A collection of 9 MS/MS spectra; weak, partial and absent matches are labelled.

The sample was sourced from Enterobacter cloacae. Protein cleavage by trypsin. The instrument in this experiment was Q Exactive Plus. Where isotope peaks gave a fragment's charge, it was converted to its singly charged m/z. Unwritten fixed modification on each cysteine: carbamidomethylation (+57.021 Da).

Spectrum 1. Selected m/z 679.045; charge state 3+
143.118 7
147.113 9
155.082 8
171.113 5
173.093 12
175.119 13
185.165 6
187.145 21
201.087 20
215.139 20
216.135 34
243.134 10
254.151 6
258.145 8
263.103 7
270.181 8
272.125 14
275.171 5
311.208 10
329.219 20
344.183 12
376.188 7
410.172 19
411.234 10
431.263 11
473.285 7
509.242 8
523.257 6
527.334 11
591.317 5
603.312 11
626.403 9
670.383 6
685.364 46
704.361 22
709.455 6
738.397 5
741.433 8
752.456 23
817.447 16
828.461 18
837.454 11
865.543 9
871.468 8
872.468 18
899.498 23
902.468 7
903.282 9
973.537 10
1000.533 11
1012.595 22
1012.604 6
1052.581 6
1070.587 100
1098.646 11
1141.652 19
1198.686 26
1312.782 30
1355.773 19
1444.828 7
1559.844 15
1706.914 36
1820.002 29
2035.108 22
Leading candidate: SKIFDFVKPGVITGDGVQK (confidence 99%)
PTMs: none
Explained intensity: 55%
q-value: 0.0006
Organism: Enterobacter cloacae
Peak labels: y1 at 147.113; internal PG at 155.082; internal IT-CO at 187.145; internal IT at 215.139; b2 at 216.135; internal PGV at 254.151; y2-NH3 at 258.145; internal FD at 263.103; internal GVI at 270.181; internal DGV at 272.125; y2 at 275.171; b3-H2O at 311.208; b3 at 329.219; internal IFD at 376.188; internal FDF at 410.172; y4 at 431.263; internal FDFV at 509.242; internal IFDF at 523.257; b5 at 591.317; y6 at 603.312; y7 at 704.361; y8 at 817.447; b7 at 837.454; b17-NH3++ at 872.468; y10 at 973.537; y11-H2O at 1052.581; y11 at 1070.587; y12 at 1198.686; y14 at 1444.828; y15 at 1559.844; y16 at 1706.914; y17 at 1820.002

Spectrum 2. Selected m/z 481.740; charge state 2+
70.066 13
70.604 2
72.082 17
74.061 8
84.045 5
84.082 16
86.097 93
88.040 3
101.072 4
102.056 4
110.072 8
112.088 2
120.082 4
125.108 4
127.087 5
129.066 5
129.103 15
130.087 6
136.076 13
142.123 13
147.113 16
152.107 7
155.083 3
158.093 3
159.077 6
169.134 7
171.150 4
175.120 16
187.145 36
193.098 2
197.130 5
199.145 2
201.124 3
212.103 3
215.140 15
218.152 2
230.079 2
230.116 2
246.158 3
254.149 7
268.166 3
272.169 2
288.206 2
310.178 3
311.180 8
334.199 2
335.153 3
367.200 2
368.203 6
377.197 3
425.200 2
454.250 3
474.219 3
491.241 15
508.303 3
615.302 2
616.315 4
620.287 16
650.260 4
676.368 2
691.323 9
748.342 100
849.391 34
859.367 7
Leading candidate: LTGAENMAR (confidence 99%)
PTMs: none
Explained intensity: 64%
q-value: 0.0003
Organism: Enterobacter cloacae
Peak labels: imm T at 74.061; imm E-H2O at 84.045; imm L/I at 86.097; internal GA-CO at 101.072; imm E at 102.056; imm R-NH3 at 112.088; internal GA at 129.066; y1-NH3 at 158.093; internal TG at 159.077; y1 at 175.120; a2 at 187.145; b2-H2O at 197.130; internal TGA-H2O at 212.103; b2 at 215.140; internal TGA at 230.116; y2 at 246.158; b3-H2O at 254.149; y3 at 377.197; y8++ at 425.200; y4-NH3 at 474.219; y4 at 491.241; y5 at 620.287; y6 at 691.323; y7 at 748.342; y8 at 849.391

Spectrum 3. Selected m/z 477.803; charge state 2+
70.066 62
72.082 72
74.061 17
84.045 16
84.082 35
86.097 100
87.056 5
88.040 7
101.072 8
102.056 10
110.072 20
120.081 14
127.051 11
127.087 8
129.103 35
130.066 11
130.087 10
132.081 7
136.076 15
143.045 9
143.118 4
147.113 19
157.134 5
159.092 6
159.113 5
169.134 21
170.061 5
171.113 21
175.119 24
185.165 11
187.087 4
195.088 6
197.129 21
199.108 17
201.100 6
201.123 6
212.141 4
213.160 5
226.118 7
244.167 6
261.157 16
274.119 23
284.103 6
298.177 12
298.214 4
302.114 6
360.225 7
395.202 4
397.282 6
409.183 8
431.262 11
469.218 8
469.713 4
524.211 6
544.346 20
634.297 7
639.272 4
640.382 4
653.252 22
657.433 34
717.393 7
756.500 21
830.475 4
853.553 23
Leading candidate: TPVILAVNK (confidence 99%)
PTMs: none
Explained intensity: 64%
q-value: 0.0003
Peak labels: imm P at 70.066; imm V at 72.082; a1 at 74.061; imm K-NH3 at 84.082; imm L/I at 86.097; imm N at 87.056; y1-H2O at 129.103; y1-NH3 at 130.087; y1 at 147.113; internal PV-CO at 169.134; a2 at 171.113; internal VI-CO at 185.165; internal PV at 197.129; b2 at 199.108; internal VI at 213.160; y2 at 261.157; b3 at 298.177; internal ILA at 298.214; y3 at 360.225; internal VILA at 397.282; y4 at 431.262; y5 at 544.346; y6 at 657.433; y7 at 756.500; y8 at 853.553

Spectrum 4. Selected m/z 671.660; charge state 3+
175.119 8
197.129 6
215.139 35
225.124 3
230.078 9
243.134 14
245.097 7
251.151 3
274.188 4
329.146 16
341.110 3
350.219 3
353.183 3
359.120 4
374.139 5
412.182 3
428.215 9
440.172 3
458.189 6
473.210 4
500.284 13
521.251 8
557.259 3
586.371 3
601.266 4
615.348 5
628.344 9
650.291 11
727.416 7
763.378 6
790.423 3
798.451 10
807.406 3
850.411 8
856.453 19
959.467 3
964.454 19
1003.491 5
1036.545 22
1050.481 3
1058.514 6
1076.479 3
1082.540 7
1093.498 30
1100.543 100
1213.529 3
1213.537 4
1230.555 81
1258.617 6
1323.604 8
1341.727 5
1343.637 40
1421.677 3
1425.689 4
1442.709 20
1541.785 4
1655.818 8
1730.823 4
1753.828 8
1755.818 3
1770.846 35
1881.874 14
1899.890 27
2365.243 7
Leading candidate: IEDNVVIHENSIENMTR (confidence 99%)
PTMs: none
Explained intensity: 59%
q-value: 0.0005
Organism: Enterobacter cloacae
Peak labels: y1 at 175.119; a2 at 215.139; b2-H2O at 225.124; internal DN at 230.078; b2 at 243.134; internal IH at 251.151; internal DNV at 329.146; internal EDN-H2O at 341.110; internal VIH at 350.219; internal EDN at 359.120; internal DNVV at 428.215; internal EDNV at 458.189; y4 at 521.251; y5 at 650.291; y6 at 763.378; y7 at 850.411; y8 at 964.454; y9-NH3 at 1076.479; y9 at 1093.498; y10-NH3 at 1213.529; y10 at 1230.555; y11 at 1343.637; y12-NH3 at 1425.689; y12 at 1442.709; y13 at 1541.785; y14 at 1655.818; y15-NH3 at 1753.828; y15 at 1770.846; y16-H2O at 1881.874; y16 at 1899.890

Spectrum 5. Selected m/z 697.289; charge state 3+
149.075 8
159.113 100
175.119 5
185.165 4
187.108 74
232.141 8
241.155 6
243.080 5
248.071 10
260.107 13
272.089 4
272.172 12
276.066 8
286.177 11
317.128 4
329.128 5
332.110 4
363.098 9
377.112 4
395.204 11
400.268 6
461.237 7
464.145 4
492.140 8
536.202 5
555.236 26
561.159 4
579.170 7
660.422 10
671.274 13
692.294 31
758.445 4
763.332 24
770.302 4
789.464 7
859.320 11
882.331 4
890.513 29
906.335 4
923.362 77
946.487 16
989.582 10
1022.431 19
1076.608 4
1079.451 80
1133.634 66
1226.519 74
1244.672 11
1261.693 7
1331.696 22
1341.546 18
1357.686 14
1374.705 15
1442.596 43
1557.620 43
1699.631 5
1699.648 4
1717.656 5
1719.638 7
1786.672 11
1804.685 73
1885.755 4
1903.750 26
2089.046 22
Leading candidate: SVVSCDTDFGVCAHCYGR (confidence 99%)
PTMs: only the fixed ones
Explained intensity: 72%
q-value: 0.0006
Organism: Enterobacter cloacae
Peak labels: a2 at 159.113; y1 at 175.119; b2 at 187.108; y2 at 232.141; internal SC at 248.071; internal VC at 260.107; internal CD at 276.066; b3 at 286.177; internal GVC at 317.128; internal DTD at 332.110; internal SCD at 363.098; internal CDT at 377.112; y3 at 395.204; internal SCDT at 464.145; internal CDTD at 492.140; y4 at 555.236; y11++ at 671.274; y5 at 692.294; y6 at 763.332; y13-H2O++ at 770.302; y7-NH3 at 906.335; y7 at 923.362; y8 at 1022.431; y9 at 1079.451; y10 at 1226.519; y11 at 1341.546; y12 at 1442.596; y13 at 1557.620; y14-H2O at 1699.648; y14 at 1717.656; y15-H2O at 1786.672; y15 at 1804.685; y16-H2O at 1885.755; y16 at 1903.750

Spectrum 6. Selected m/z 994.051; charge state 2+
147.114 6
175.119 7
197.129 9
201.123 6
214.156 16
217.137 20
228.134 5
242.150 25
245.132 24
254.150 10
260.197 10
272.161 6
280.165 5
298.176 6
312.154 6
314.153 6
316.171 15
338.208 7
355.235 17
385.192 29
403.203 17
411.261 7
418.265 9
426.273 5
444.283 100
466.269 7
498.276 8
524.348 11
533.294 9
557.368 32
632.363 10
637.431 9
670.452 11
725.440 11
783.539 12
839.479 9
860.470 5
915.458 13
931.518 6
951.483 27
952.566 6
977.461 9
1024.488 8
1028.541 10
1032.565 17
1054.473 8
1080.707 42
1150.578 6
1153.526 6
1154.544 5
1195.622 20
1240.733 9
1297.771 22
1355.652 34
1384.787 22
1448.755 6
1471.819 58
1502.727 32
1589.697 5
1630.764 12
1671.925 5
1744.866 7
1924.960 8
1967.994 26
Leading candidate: MLASISSGCPSILIIPSIK (confidence 99%)
PTMs: only the fixed ones
Explained intensity: 54%
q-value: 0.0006
Organism: Enterobacter cloacae
Peak labels: y1 at 147.114; internal SI at 201.123; a2 at 217.137; b2 at 245.132; internal LAS-H2O at 254.150; y2 at 260.197; internal LAS at 272.161; internal PSI-H2O at 280.165; internal PSI at 298.176; b3 at 316.171; b4-H2O at 385.192; b4 at 403.203; internal PSIL at 411.261; y4-H2O at 426.273; y4 at 444.283; b5-H2O at 498.276; internal PSILI at 524.348; y5 at 557.368; internal PSILII at 637.431; y6 at 670.452; y7 at 783.539; y10 at 1080.707; y11 at 1240.733; y12 at 1297.771; y13 at 1384.787; y14 at 1471.819; y16 at 1671.925

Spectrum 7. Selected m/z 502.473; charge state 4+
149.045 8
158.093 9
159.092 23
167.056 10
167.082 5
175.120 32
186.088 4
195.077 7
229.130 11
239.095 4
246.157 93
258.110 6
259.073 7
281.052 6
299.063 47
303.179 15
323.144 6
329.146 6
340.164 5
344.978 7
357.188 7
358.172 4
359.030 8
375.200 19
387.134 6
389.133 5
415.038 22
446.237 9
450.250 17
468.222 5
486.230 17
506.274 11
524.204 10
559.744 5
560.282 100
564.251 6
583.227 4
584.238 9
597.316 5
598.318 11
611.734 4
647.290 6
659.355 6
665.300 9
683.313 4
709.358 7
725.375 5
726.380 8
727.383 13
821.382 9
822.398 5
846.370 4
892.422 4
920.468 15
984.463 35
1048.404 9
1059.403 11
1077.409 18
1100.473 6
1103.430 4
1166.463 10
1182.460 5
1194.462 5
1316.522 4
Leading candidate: CAVLGGYFTTWCDTEAR (confidence 60%)
Peak labels: y1-NH3 at 158.093; imm W at 159.092; y1 at 175.120; y2-NH3 at 229.130; y2 at 246.157; y3-H2O at 357.188; y3-NH3 at 358.172; y3 at 375.200

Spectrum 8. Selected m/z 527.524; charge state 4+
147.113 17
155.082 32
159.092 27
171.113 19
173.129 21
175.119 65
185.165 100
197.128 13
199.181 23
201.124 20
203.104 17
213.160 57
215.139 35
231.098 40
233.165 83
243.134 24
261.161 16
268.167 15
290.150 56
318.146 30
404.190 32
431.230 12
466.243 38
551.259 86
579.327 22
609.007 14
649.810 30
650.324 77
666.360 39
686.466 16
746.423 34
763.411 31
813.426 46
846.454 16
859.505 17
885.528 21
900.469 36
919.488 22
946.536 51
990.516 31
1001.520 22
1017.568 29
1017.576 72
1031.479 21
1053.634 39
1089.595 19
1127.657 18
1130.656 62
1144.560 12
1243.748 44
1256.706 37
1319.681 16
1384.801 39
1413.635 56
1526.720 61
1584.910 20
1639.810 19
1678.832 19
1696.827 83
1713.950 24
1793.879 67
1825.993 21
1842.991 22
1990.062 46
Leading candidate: LVTPGLIDCHTHLVFGGDR (confidence 99%)
PTMs: only the fixed ones
Explained intensity: 37%
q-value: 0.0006
Organism: Enterobacter cloacae
Peak labels: y1 at 175.119; a2 at 185.165; b2 at 213.160; internal PGL at 268.167; y4 at 404.190; y5 at 551.259; y11++ at 649.810; y6 at 650.324; y7 at 763.411; y8 at 900.469; y9 at 1001.520; y12 at 1413.635; y13 at 1526.720; y14 at 1639.810; y15 at 1696.827; y16 at 1793.879

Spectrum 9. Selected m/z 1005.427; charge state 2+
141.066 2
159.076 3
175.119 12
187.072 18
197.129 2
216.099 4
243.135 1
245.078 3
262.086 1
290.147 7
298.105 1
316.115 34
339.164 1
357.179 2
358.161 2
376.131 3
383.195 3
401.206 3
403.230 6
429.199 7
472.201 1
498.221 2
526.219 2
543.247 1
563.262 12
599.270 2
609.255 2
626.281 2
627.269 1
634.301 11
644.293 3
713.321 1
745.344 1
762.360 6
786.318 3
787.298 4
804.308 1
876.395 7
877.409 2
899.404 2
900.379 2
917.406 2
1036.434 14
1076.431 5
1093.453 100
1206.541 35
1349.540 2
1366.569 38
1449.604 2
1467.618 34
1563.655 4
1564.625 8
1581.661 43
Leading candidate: ADEINTCIGCNQACLDR (confidence 99%)
PTMs: only the fixed ones
Explained intensity: 95%
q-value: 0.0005
Organism: Enterobacter cloacae
Peak labels: a2 at 159.076; y1 at 175.119; b2 at 187.072; internal NT at 216.099; internal EI at 243.135; internal DE at 245.078; internal TC at 262.086; y2 at 290.147; b3-H2O at 298.105; b3 at 316.115; internal EIN at 357.179; internal DEI at 358.161; internal NTC at 376.131; a4 at 401.206; y3 at 403.230; b4 at 429.199; b5-NH3 at 526.219; b5 at 543.247; y4 at 563.262; b6-H2O at 626.281; b6-NH3 at 627.269; y5 at 634.301; b6 at 644.293; y6 at 762.360; b7-H2O at 786.318; b7-NH3 at 787.298; y7 at 876.395; b8-H2O at 899.404; b8-NH3 at 900.379; b8 at 917.406; y8 at 1036.434; y9-NH3 at 1076.431; y9 at 1093.453; y10 at 1206.541; y11-NH3 at 1349.540; y11 at 1366.569; y12-H2O at 1449.604; y12 at 1467.618; y13-H2O at 1563.655; y13-NH3 at 1564.625; y13 at 1581.661